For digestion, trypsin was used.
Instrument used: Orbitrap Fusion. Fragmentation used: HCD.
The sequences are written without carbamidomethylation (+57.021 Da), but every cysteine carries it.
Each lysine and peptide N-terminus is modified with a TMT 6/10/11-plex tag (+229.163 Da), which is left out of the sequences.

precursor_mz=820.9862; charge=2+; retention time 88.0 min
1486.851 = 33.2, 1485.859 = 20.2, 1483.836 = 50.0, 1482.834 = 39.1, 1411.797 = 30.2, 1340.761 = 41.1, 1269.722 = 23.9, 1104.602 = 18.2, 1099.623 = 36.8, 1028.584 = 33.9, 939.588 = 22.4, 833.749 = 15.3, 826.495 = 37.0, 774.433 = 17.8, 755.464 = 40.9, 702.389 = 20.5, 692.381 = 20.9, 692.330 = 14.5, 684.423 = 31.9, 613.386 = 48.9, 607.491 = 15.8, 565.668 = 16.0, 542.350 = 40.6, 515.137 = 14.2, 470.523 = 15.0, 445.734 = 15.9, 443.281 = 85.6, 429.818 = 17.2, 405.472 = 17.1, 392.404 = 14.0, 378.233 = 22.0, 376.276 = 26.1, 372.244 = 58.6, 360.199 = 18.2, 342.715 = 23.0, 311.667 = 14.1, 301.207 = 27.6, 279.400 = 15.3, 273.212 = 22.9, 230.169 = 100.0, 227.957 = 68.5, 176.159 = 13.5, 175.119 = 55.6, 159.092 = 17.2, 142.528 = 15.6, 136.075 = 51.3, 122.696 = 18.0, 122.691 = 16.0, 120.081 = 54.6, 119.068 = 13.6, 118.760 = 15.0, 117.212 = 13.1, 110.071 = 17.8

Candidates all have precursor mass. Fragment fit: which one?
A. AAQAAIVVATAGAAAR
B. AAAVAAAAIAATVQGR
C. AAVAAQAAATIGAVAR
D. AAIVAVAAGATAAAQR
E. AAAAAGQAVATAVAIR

Option B, AAAVAAAAIAATVQGR. Number of matched b and y ions: 6 for A, 16 for B, 9 for C, 5 for D and 6 for E.

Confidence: almost certain
Explained peaks: cleaved tag 230.17 | b3 443.28 | b2 372.24 | y1 175.12 | b5 613.39 | y15 1340.76 | b7 755.46 | b4 542.35 | b8 826.50 | y12 1099.62 | y11 1028.58 | b6 684.42 | b1 301.21 | y14 1269.72 | a1 273.21 | b9 939.59 | y7 702.39 | y3 360.20